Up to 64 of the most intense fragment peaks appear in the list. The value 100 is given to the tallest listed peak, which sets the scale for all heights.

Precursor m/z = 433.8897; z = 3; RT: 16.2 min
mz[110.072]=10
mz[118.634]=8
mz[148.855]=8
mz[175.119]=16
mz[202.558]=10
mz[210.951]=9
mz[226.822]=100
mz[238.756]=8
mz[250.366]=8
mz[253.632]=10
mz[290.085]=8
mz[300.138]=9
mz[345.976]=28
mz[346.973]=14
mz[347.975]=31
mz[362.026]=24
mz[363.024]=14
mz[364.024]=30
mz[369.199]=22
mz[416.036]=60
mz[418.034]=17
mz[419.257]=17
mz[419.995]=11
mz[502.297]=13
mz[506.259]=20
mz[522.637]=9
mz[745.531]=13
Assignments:
Imm-H 110.072
y1 175.119
y4++ 253.632
y3 369.199
b1 419.257
b2-CH4SO 502.297
y4 506.259
Putative peptide: [TMTpro]-NM[Oxidation]EVHGHR 98%
Modified residues: a TMTpro tag on the N-terminus and oxidation on M2
Calculated mass: 1298.6474 Da
Bond coverage: 4 of 7
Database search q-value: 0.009
Protein: UgpQ protein (ugpQ, Q6MJG0)
Organism: Bdellovibrio bacteriovorus
Precursor neutral mass: 1298.647 Da
Stretches of unproven order: M2-V4, G6-H7

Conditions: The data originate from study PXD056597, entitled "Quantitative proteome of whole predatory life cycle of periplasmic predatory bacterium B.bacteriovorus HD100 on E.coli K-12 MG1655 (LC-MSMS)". The sample was sourced from Bdellovibrio bacteriovorus HD100. Conditions of this sample: strain: HD100 and K-12 MG1655; material: cell pellet; genotype: wild type; medium: Ca/HEPES buffer. Enzyme used for proteolysis: trypsin. Acquired on Orbitrap Fusion Lumos.